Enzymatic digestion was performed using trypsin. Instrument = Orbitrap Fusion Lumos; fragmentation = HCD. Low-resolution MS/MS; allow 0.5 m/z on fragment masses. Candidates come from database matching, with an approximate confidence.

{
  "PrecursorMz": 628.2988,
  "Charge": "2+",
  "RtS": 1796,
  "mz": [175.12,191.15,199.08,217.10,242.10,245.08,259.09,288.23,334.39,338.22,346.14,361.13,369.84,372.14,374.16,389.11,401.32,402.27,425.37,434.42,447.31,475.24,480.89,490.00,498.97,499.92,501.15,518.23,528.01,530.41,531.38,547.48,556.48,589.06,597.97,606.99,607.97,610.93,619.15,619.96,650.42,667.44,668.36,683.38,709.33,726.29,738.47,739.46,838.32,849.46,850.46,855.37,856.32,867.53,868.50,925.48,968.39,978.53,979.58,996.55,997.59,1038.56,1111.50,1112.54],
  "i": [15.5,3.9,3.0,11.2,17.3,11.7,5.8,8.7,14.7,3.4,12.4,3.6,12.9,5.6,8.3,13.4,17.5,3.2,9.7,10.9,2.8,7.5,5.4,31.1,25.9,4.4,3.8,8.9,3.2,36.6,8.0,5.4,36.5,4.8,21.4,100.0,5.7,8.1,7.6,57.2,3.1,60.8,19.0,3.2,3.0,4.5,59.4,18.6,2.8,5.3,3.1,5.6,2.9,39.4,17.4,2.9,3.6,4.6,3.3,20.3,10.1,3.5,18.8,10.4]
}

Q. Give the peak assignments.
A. y1 175.12 | y2 288.23 | y3 401.32 | y4 530.41 | y5 667.44 | y5^2 334.39 | y6 738.47 | y6^2 369.84 | y7 867.53 | y7^2 434.42 | y8 996.55 | y8^2 498.97 | y9 1111.50 | y9^2 556.48 | b3 389.11 | b4 518.23 | b6 726.29 | b7 855.37 | b8 968.39 | y5-17 650.42 | y7-18 849.46 | y7-18^2 425.37 | y8-18 978.53 | y8-18^2 490.00 | b2-18 242.10 | b3-17 372.14 | a3 361.13 | y3 isotope 402.27 | y4 isotope 531.38 | y5 isotope 668.36 | y6 isotope 739.46 | b7 isotope 856.32 | y7 isotope 868.50 | y8 isotope 997.59 | y9 isotope 1112.54

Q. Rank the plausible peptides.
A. [Carbamyl]-TDEEAHELLR (confidence 0.85)